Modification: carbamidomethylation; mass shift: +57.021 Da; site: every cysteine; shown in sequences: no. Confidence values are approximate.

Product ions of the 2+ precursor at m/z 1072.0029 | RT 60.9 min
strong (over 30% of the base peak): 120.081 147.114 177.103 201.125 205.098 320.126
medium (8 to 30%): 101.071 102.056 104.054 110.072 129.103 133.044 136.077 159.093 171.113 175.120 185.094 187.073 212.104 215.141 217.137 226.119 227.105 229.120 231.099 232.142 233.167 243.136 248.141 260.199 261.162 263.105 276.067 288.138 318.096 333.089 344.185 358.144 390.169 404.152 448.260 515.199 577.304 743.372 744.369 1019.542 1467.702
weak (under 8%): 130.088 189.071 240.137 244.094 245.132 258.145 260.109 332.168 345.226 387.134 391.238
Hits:
#1 GFDLEMCDGVTELVEGMLK - 90%
Chemical formula: C91H147N21O32S3 | Monoisotopic mass: 2141.9683 Da | Matched intensity: 69% | Backbone bonds with an ion: 8 of 18 | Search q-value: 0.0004 | Neutral mass: 2141.991 Da
Peak identities: 147.114 (y1), 260.199 (y2), 391.238 (y3), 448.260 (y4), 577.304 (y5), 1019.542 (y9), 205.098 (b2), 320.126 (b3), 129.103 (y1-H2O), 130.088 (y1-NH3), 177.103 (a2), 187.073 (int EG), 189.071 (int GM), 201.125 (int VT), 215.141 (int LE-CO), 217.137 (int ML-CO), 229.120 (int DL), 231.099 (int TE), 240.137 (int GVT-H2O), 243.136 (int LE), 245.132 (int ML), 258.145 (int GVT), 263.105 (int FD), 276.067 (int CD), 333.089 (int CDG), 344.185 (int TEL), 102.056 (immonium E), 104.054 (immonium M), 120.081 (immonium F), 133.044 (immonium C(cam))

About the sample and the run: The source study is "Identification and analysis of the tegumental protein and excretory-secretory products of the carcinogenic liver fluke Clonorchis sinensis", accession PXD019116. The study covers Rattus norvegicus and Clonorchis sinensis. The sample: time: adult stage. Digestion of the proteins employed trypsin. Measured on LTQ Orbitrap Elite.